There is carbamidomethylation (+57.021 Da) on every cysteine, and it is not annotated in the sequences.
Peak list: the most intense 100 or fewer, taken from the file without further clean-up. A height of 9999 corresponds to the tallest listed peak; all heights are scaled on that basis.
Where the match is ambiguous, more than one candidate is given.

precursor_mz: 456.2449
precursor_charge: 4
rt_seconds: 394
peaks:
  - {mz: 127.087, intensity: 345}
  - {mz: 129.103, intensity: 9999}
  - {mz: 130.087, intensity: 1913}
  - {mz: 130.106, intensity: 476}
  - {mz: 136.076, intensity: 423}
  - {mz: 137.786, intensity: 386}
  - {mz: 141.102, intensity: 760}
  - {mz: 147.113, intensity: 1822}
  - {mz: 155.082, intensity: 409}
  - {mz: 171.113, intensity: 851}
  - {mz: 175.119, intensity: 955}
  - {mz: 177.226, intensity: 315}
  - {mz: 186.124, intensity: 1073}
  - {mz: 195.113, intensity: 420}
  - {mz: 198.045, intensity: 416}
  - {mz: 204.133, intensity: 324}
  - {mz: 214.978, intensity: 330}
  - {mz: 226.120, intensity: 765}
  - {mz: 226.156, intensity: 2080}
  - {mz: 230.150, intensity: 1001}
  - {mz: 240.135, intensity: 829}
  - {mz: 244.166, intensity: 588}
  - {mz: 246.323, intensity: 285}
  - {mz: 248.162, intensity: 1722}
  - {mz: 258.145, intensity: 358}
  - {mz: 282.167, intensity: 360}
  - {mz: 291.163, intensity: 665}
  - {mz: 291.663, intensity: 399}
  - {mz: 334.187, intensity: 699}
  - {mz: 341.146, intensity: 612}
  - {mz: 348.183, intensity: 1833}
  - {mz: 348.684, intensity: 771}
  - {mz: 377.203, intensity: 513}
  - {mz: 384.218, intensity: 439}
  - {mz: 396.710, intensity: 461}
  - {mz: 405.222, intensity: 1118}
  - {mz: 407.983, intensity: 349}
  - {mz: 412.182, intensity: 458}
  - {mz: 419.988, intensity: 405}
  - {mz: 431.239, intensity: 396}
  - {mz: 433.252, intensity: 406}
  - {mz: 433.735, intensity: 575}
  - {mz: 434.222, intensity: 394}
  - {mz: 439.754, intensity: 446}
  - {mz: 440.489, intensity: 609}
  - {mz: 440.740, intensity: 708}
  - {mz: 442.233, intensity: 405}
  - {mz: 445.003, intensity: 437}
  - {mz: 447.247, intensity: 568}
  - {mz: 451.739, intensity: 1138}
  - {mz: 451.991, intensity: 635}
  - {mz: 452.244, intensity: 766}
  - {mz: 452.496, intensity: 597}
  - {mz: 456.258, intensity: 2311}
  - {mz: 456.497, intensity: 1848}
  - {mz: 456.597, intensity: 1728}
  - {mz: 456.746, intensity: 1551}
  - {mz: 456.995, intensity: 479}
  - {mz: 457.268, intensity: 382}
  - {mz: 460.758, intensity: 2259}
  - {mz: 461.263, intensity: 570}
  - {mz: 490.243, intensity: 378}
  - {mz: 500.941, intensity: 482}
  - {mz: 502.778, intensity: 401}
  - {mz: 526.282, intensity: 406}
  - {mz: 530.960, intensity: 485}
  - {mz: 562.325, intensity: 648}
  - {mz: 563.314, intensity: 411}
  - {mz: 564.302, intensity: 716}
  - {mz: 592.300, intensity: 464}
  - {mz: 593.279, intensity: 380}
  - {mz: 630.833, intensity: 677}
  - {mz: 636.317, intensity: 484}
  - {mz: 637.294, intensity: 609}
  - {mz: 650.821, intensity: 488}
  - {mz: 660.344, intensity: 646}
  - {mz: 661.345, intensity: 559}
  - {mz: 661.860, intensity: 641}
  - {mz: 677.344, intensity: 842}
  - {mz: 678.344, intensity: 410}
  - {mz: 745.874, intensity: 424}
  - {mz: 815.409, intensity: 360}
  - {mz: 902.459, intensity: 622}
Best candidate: [+42.0106]-RRPENPKPQDGKETK
Assignment confidence: likely, 70%
Measured neutral mass: 1820.950 Da
Peak assignments:
* 129.103 = y1-H2O
* 130.087 = y1-NH3
* 130.106 = y1-H2O+i
* 147.113 = y1
* 230.150 = y2-H2O
* 248.162 = y2
* 291.163 = b4²⁺
* 291.663 = b4²⁺+i
* 341.146 = int. PEN
* 348.183 = b5²⁺
* 348.684 = b5²⁺+i
* 377.203 = y3
* 396.710 = b6²⁺
* 451.739 = y8²⁺
* 451.991 = p-NH3⁴⁺
* 452.244 = p-NH3⁴⁺+i
* 452.496 = p-NH3⁴⁺+2i
* 460.758 = b7²⁺
* 461.263 = b7²⁺+i
* 562.325 = y5
* 563.314 = b4-H2O
* 564.302 = y10²⁺
* 630.833 = b10²⁺
* 650.821 = b11-NH3²⁺
* 677.344 = y6
* 678.344 = y6+i
* 902.459 = y8

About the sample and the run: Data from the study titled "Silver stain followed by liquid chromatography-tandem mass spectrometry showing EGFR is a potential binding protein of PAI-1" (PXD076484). Sampled organism(s): Homo sapiens. Recorded for this sample: strain: Panc-1; material: pancreatic ductal adenocarcinoma cells; treatment: pull-down with bait Flag-PAI-1; extract: anti-Flag immunoprecipitate. The digest was prepared with trypsin. For these measurements the instrument was Q Exactive Plus and fragmentation was done by HCD.